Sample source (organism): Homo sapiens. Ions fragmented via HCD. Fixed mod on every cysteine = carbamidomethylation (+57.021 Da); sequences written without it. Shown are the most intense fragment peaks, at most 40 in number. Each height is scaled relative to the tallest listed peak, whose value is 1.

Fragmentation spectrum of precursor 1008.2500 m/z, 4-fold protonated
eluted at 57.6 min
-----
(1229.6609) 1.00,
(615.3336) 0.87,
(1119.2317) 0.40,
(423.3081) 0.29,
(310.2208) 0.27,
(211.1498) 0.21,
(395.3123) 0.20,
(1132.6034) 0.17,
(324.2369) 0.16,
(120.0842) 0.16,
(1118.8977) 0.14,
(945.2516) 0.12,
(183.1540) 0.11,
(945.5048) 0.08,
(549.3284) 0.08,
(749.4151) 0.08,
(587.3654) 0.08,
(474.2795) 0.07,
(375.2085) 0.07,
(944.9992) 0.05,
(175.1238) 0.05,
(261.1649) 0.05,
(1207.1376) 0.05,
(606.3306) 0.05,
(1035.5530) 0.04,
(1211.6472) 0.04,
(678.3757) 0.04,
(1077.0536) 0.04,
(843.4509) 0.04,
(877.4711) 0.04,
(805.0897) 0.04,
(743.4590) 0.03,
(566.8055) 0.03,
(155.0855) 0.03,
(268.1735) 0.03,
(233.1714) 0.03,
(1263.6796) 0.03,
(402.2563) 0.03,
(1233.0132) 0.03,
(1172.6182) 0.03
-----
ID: LPLQQHETASQTSFPDVYNEGTQAVTEENIASLQKR
Confidence: low, 60%
Lower-ranked matches: none of these (low, 40%)
Marked peaks: nothing assigned